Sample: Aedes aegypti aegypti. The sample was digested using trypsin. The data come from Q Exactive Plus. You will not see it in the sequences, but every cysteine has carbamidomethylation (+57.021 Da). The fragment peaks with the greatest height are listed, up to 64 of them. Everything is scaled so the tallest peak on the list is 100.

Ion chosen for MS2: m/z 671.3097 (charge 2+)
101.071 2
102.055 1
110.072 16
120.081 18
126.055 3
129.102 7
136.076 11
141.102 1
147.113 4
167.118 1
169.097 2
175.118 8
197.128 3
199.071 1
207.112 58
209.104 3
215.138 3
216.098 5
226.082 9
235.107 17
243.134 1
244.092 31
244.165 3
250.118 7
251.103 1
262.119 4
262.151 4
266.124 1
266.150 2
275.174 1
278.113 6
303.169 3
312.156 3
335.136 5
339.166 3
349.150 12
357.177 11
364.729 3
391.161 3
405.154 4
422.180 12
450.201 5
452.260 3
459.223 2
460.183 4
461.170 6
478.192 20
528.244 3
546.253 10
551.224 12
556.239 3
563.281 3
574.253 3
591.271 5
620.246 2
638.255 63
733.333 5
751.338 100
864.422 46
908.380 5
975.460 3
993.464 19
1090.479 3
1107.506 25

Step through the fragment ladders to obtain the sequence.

Precursor record: m/z 671.3097 | charge 2+ | neutral mass 1340.605 Da.

We read the y series from the C-terminus, starting from water plus a proton (19.018):
y1 175.118: +156.100 = R
y2 262.151: +87.033 = S
y3 422.180: +160.029 = C(+57.02)
y4 551.224: +129.044 = E
y5 638.255: +87.031 = S
y6 751.338: +113.083 = L/I
y7 864.422: +113.084 = L/I
y8 993.464: +129.042 = E
y9 1107.506: +114.042 = N
Remainder from the last y ion to MH+: 234.11 = possibly A + Y, or F + S, or H + P

Beginning at a proton (1.007), read the b ions from the N-terminus:
b2 235.107: +234.100 = possibly A + Y, or F + S, or H + P
b3 349.150: +114.043 = N
b4 478.192: +129.042 = E
b5 591.271: +113.079 = L/I

Putting the steps together: [gap 234.100]NELLSECSR. This is not a full sequence. L = Leu or Ile.

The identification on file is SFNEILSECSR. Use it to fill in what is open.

SF weighs 234.100, for the gap of 234.100.
Its calculated mass is 1340.603 Da, and the precursor gives 1340.605.

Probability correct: 99%
Ion assignments: 102.055 -> imm(E), 120.081 -> imm(F), 175.118 -> y(1), 207.112 -> a(2), 215.138 -> EI-CO internal, 216.098 -> NE-CO internal, 226.082 -> NE-H2O internal, 235.107 -> b(2), 243.134 -> EI internal, 244.092 -> NE internal, 262.119 -> FN internal, 262.151 -> y(2), 339.166 -> NEI-H2O internal, 349.150 -> b(3), 357.177 -> NEI internal, 391.161 -> FNE internal, 405.154 -> y(3)-NH3, 422.180 -> y(3), 450.201 -> a(4), 460.183 -> b(4)-H2O, 461.170 -> b(4)-NH3, 478.192 -> b(4), 551.224 -> y(4), 563.281 -> a(5), 574.253 -> b(5)-NH3, 591.271 -> b(5), 620.246 -> y(5)-H2O, 638.255 -> y(5), 733.333 -> y(6)-H2O, 751.338 -> y(6), 864.422 -> y(7), 975.460 -> y(8)-H2O, 993.464 -> y(8), 1090.479 -> y(9)-NH3, 1107.506 -> y(9)